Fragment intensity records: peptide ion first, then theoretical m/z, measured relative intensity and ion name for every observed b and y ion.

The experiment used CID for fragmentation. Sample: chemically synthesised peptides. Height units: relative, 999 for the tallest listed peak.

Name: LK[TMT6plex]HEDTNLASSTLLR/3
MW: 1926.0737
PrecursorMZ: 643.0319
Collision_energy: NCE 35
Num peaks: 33
288.20 38 y2
304.71 170 b3²⁺
369.23 264 b4²⁺
401.29 57 y3
426.74 415 b5²⁺
430.76 75 y8²⁺
471.35 377 b2
477.27 207 b6²⁺
487.79 57 y9²⁺
502.33 75 y4
534.29 396 b7²⁺
538.31 75 y10²⁺
589.37 283 y5
590.83 942 b8²⁺
595.82 75 y11²⁺
608.41 226 b3
626.35 999 b9²⁺
660.34 94 y12²⁺
669.86 189 b10²⁺
676.40 641 y6
713.38 57 b11²⁺
728.87 358 y13²⁺
737.45 75 b4
747.44 980 y7
763.90 94 b12²⁺
820.45 75 b13²⁺
852.48 38 b5
860.52 264 y8
876.99 94 b14²⁺
974.56 151 y9
1075.61 113 y10
1190.64 132 y11
1319.68 57 y12

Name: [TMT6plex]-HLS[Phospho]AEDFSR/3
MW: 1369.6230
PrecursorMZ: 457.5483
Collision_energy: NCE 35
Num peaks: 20
175.12 100 y1
240.66 70 b2²⁺
262.15 70 y2
324.16 120 b3²⁺
327.15 160 y5²⁺
359.68 30 b4²⁺
362.67 80 y6²⁺
367.23 490 b1
409.22 430 y3
424.20 999 b5²⁺
446.17 100 y7²⁺
480.31 120 b2
481.71 180 b6²⁺
502.71 90 y8²⁺
524.25 450 y4
555.25 30 b7²⁺
598.76 100 b8²⁺
653.29 210 y5
724.33 170 y6
891.32 10 y7

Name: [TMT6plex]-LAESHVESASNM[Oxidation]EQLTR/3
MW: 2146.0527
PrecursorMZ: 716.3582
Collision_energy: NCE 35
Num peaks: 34
276.17 95 y2
384.22 809 b5²⁺
389.25 143 y3
414.29 48 b2
433.75 523 b6²⁺
498.27 999 b7²⁺
517.31 143 y4
533.25 428 y9²⁺
541.79 523 b8²⁺
543.33 428 b3
576.77 48 y10²⁺
577.31 238 b9²⁺
620.82 238 b10²⁺
630.37 333 b4
641.29 48 y11²⁺
646.35 190 y5
677.84 143 b11²⁺
690.82 143 y12²⁺
751.36 95 b12²⁺
767.42 285 b5
793.39 143 y6
802.87 190 y14²⁺
815.88 143 b13²⁺
866.49 95 b6
879.91 285 b14²⁺
907.43 190 y7
936.45 238 b15²⁺
986.98 95 b16²⁺
994.46 523 y8
995.54 428 b7
1065.50 143 y9
1152.53 285 y10
1153.61 190 b9
1281.57 285 y11